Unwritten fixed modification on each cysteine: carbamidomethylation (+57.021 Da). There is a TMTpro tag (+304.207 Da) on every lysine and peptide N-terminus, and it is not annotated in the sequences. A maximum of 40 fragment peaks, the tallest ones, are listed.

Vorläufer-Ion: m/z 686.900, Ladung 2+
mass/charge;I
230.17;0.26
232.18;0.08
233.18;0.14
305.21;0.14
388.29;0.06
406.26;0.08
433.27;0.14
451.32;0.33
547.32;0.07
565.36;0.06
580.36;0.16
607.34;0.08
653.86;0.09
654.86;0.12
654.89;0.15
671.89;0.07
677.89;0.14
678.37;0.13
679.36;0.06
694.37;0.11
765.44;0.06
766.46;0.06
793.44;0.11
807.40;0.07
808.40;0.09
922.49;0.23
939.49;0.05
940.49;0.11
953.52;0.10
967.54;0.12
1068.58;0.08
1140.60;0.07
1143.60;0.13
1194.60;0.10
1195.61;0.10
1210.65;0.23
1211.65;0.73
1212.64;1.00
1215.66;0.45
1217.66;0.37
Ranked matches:
1) TSNSVEK	95%
Modified residues: only the fixed ones | Molecular formula: C46[13C]14H103N11[15N]4O20 | Intensity explained: 24% | Cleavages seen: 5 of 6 | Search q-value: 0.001 | Protein match: Breast carcinoma-amplified sequence 1 homolog (Bcas1, Q80YN3) | Location: 516-522 | Organism: Mus musculus
Labelled peaks: intact tag 305.21, b1 406.26, y1 451.32, y2 580.36, b3 607.34, prec-H2O^2 677.89, b4 694.37, a5 765.44, y4 766.46, b5 793.44, b6 922.49, y6 967.54

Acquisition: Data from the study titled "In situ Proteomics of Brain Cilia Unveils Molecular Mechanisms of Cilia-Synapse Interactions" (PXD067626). Organism(s): Mus musculus. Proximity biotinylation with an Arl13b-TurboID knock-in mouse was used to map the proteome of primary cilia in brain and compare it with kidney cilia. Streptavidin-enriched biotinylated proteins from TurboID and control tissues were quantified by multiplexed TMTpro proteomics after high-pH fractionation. Sample conditions: extract: streptavidin-enriched biotinylated proteins; fraction: fraction 4. The protein sample was treated with trypsin for digestion. Fragmentation was done with HCD.